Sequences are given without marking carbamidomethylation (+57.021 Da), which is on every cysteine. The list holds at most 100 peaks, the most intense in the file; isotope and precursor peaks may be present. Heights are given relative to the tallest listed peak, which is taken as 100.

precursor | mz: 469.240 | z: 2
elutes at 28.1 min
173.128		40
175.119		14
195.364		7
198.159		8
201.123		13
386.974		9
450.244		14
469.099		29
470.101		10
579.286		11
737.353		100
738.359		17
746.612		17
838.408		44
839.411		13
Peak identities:
- y1, 175.119
- y3, 450.244
- y4, 579.286
- y6, 737.353
- y7, 838.408
- b2, 201.123
- a2, 173.128
- y6 M+1, 738.359
- y7 M+1, 839.411
Peptide call: VTGTEQFR
Match probability: 0.99
Molecular formula: C40H64N12O14
Calculated mass: 936.4665 Da
Matched intensity: 77%
Bonds covered: 5 of 7
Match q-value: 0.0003
Neutral mass: 936.465 Da

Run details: Sample conditions: organism: Synechococcus sp; material: cells; medium: Aquil synthetic seawater. Digested with trypsin. These spectra were measured on Q Exactive.